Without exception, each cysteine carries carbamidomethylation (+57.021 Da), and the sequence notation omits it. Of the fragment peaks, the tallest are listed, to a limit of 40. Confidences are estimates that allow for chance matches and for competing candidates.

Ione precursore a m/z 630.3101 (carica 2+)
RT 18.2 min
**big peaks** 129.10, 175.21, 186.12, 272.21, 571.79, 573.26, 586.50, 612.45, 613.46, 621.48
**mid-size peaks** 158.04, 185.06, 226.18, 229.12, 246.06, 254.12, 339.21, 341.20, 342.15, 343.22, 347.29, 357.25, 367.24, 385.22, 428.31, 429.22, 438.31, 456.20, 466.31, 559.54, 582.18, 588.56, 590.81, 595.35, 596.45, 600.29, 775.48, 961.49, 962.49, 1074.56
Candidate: ANLGETTPEEAK (secure)
Modified residues: none
Precursor mass error: +1.2 ppm
Matched intensity: 26%
Bonds covered: 5 of 11
Protein's organism: Toxoplasma gondii
Stretches of unproven order: A1-N2, G4-E5, P8-E9, E10-K12
Assignments:
347.29 y3
573.26 y5
775.48 y7
961.49 y9
1074.56 y10
186.12 b2
129.10 y1-H2O
339.21 b4-NH3
158.04 a2
621.48 precursor-H2O++
962.49 y9 13C

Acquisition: Sample origin: Toxoplasma gondii. Proteolysis was carried out with trypsin. Measurements were performed with Orbitrap Eclipse as the instrument. Fragments were measured at unit resolution, so match them within 0.5 m/z.